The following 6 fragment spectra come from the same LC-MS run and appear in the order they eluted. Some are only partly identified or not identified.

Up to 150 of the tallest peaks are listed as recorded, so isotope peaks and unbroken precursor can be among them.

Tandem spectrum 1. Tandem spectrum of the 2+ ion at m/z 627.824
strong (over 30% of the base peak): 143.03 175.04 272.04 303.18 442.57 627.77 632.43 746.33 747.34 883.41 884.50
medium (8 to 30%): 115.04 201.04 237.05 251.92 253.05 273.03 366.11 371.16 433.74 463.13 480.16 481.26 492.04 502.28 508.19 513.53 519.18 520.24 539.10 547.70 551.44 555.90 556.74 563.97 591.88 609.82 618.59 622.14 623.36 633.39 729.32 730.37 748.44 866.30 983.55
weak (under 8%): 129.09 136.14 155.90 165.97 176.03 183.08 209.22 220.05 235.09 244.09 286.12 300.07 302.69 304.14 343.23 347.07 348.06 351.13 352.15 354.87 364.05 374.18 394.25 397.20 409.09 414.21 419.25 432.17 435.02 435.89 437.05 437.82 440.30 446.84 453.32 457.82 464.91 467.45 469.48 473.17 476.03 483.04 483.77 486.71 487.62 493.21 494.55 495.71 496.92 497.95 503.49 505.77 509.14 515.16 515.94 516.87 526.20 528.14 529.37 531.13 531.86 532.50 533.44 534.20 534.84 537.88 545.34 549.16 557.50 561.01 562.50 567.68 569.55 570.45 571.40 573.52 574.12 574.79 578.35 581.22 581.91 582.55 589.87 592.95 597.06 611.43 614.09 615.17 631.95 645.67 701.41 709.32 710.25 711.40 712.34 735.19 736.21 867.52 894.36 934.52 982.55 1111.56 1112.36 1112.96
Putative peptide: AAEVHN(+0.98)LSEKR, probability 98%
Share of listed intensity explained: 45%
Fragment matches: 115.04 a2 | 143.03 b2 | 175.04 y1 | 244.09 a3 | 272.04 b3 | 286.12 y2-NH3 | 303.18 y2 | 371.16 b4 | 414.21 y3-H2O | 432.17 y3 | 442.57 y7^2 | 502.28 y4-NH3 | 508.19 b5 | 509.14 b5 13C | 519.18 y4 | 520.24 y4 13C | 618.59 prec-H2O^2 | 623.36 b6 | 632.43 y5 | 633.39 y5 13C | 729.32 y6-H2O | 747.34 y6 | 748.44 y6 13C | 884.50 y7 | 983.55 y8

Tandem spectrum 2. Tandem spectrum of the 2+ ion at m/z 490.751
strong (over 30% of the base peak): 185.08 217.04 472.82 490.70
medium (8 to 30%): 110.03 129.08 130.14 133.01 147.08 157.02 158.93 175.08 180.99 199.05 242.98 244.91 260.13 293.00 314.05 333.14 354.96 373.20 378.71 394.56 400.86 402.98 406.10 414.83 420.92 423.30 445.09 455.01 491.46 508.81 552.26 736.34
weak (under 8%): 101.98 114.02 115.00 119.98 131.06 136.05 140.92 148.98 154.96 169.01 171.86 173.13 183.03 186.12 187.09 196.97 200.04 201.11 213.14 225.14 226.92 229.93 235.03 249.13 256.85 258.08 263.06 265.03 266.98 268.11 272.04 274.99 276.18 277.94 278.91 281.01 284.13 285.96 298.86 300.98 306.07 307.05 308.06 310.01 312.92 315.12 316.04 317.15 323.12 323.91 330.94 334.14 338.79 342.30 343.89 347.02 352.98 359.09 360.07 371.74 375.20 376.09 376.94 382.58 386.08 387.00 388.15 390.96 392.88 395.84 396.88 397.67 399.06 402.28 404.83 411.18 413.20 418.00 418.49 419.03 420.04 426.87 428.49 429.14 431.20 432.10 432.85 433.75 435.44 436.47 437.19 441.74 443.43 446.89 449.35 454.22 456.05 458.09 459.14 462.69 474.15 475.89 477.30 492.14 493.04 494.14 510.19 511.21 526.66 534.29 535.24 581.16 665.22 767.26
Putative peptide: DEAIEYLK, probability 99%
Share of listed intensity explained: 16%
Fragment matches: 129.08 y1-H2O | 136.05 Y immonium | 147.08 y1 | 217.04 a2 | 244.91 b2 | 260.13 y2 | 316.04 b3 | 333.14 y5^2 | 411.18 b4-H2O | 423.30 y3 | 429.14 b4 | 552.26 y4 | 736.34 y6

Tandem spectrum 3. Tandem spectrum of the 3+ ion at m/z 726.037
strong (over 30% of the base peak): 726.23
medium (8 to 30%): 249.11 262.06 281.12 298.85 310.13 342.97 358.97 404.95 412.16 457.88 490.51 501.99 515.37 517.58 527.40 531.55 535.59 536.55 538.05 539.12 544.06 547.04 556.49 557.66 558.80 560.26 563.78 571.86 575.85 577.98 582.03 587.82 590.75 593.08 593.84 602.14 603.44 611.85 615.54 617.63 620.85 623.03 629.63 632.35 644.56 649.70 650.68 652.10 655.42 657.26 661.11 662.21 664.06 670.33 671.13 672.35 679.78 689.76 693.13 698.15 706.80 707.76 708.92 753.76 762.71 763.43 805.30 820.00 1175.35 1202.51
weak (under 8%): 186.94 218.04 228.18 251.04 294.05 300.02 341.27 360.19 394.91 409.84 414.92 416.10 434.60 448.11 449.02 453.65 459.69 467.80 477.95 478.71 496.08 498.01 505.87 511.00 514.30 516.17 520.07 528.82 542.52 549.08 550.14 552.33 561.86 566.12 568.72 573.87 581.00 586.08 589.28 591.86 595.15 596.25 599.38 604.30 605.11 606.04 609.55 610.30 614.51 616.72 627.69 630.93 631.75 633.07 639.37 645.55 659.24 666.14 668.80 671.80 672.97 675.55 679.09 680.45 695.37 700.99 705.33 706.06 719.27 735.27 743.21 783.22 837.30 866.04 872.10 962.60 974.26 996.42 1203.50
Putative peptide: AINFRPTMAEAHANLASAYK, probability 98%
Share of listed intensity explained: 8%
Fragment matches: 281.12 b3-H2O | 310.13 y2 | 501.99 b9^2 | 587.82 y11^2 | 602.14 b11^2 or b5 | 670.33 b12^2 | 706.06 b13^2 | 837.30 y8 | 866.04 y16^2 | 996.42 y18^2 | 1202.51 b11 | 1203.50 b11 13C

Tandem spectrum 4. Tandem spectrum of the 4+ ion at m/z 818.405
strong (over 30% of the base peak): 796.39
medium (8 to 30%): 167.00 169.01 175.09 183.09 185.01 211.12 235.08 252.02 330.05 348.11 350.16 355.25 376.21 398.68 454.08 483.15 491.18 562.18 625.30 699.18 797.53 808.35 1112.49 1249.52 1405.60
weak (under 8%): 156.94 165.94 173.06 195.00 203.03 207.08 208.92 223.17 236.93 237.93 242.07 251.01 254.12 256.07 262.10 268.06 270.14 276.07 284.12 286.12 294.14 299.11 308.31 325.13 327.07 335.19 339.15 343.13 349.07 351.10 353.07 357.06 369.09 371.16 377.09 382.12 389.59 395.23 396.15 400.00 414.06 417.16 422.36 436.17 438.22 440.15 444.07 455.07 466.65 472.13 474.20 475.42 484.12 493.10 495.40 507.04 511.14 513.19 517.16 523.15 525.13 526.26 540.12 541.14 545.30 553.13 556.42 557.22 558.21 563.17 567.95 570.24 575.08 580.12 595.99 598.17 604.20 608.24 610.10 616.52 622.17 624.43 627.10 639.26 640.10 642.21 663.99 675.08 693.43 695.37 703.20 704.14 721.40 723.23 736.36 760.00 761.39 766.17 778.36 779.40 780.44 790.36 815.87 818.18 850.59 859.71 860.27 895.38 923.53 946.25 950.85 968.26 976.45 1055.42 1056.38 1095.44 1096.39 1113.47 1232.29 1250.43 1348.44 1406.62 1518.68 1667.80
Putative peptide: PLPSYYSPATTTTTASLIGVHGSGDPHADNSR, probability 90%
Share of listed intensity explained: 46%
Fragment matches: 175.09 y1 | 183.09 a2 | 211.12 b2 | 262.10 y2 | 350.16 y6^2 | 376.21 y3 | 377.09 y3 13C | 395.23 b4 | 398.68 y7^2 | 474.20 y4-NH3 | 491.18 y4 | 558.21 b5 | 562.18 y5 | 563.17 y5 13C | 625.30 y12^2 or y19-H2O^3 | 699.18 y6 | 721.40 b6 | 778.36 y7-H2O | 790.36 b7-H2O | 796.39 y7 | 797.53 y7 13C | 808.35 b7 | 895.38 y18^2 | 976.45 b9 | 1055.42 y10 | 1056.38 y10 13C | 1095.44 y11-NH3 | 1096.39 y11-NH3 13C | 1112.49 y11 | 1113.47 y11 13C | 1249.52 y12 | 1250.43 y12 13C | 1405.60 y14 | 1406.62 y14 13C | 1518.68 y15

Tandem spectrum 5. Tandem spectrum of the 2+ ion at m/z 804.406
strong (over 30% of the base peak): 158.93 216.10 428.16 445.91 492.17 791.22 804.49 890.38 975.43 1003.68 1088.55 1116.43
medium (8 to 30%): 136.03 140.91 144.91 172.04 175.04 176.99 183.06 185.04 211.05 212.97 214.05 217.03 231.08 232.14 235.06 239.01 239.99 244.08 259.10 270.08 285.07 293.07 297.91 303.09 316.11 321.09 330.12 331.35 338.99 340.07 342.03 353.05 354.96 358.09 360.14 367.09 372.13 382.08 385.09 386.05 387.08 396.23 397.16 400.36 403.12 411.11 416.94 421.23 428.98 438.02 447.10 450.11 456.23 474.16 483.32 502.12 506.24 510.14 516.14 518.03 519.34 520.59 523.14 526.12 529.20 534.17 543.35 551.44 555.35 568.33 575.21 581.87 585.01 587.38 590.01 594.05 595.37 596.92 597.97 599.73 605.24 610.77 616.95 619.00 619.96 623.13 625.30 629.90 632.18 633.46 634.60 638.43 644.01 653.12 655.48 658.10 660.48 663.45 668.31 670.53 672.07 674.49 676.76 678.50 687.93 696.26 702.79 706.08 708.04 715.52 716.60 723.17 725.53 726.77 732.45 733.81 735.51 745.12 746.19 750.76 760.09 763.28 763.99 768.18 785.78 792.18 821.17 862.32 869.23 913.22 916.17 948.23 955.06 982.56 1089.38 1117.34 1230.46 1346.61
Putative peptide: RVGDFSEVLIGGGSGSA, probability 99%
Share of listed intensity explained: 21%
Fragment matches: 176.99 y2 | 239.01 b2-NH3 | 285.07 a3 | 321.09 y4 | 411.11 b4-NH3 | 428.16 b4 | 428.98 b4 13C | 445.91 b8^2 | 492.17 y7 | 575.21 b5 | 605.24 y8 | 763.28 a7 | 791.22 b7 | 792.18 b7 13C | 890.38 b8 | 1003.68 b9 | 1116.43 b10 | 1117.34 b10 13C | 1230.46 b12

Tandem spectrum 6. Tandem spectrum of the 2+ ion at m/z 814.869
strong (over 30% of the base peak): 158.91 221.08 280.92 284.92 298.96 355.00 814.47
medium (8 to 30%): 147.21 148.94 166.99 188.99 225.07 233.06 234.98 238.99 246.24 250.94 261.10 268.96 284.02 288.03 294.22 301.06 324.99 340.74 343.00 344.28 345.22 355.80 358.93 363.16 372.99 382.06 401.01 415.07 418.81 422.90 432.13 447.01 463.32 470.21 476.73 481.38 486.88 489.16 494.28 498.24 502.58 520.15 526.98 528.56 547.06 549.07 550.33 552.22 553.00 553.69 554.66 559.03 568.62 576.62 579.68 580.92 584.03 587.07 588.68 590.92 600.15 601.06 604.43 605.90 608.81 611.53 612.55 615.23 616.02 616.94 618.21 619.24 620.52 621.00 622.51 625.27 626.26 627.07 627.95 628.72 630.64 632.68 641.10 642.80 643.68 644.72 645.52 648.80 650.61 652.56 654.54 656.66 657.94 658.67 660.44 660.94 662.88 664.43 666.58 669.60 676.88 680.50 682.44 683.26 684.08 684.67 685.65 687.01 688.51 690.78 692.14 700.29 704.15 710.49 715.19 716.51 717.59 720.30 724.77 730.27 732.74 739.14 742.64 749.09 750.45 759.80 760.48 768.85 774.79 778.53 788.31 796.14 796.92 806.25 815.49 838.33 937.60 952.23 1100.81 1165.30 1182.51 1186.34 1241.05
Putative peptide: MEWNMMGPASSLFK, probability 75%
Fragment matches: 147.21 y1 | 158.91 W immonium | 233.06 a2 | 261.10 b2 | 294.22 y2 | 494.28 y4 | 692.14 b5 | 937.60 y9 | 1182.51 y11

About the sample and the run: Derived from Arabidopsis thaliana. Conditions of this sample: material: inflorescence. Proteolytic enzyme: trypsin. Acquired on Orbitrap Fusion with HCD. Expect fragment mass errors of up to 0.5 m/z.